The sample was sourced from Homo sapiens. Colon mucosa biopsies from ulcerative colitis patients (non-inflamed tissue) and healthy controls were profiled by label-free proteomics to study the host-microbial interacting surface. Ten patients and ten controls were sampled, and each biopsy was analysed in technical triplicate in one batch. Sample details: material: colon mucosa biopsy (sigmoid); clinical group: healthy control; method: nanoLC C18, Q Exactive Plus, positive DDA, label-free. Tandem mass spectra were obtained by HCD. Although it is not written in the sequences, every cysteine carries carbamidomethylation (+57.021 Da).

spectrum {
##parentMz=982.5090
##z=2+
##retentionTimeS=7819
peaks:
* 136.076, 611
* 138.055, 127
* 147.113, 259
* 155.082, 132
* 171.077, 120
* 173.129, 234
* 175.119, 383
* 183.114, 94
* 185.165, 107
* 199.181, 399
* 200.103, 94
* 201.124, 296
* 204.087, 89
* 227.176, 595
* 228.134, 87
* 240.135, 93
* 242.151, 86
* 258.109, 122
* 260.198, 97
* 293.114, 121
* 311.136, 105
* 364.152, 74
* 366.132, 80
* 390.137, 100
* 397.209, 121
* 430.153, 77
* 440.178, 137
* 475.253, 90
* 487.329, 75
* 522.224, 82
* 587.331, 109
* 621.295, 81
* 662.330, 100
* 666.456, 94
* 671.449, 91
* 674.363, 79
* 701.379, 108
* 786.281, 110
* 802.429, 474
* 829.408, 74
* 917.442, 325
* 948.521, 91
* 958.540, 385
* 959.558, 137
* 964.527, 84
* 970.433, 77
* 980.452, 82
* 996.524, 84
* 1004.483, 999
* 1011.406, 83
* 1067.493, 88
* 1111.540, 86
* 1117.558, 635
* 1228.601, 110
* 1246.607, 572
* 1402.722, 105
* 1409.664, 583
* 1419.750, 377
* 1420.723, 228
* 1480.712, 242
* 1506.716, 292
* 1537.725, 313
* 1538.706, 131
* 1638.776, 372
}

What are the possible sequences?
LLVTGAYEISDQSGGAGGLR
ID confidence: very strong

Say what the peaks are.
y1 (175.119); y7 (587.331); y8 (674.363); y9 (802.429); y10 (917.442); y11 (1004.483); y12 (1117.558); y13 (1246.607); y14 (1409.664); y15 (1480.712); y16 (1537.725); y17 (1638.776); b2 (227.176); y13-H2O (1228.601); a2 (199.181); int(VT-CO) (173.129); int(VT-H2O) (183.114); int(VT) (201.124); int(GGL) (228.134); int(YE) (293.114); int(AYE) (364.152); Imm-Y (136.076)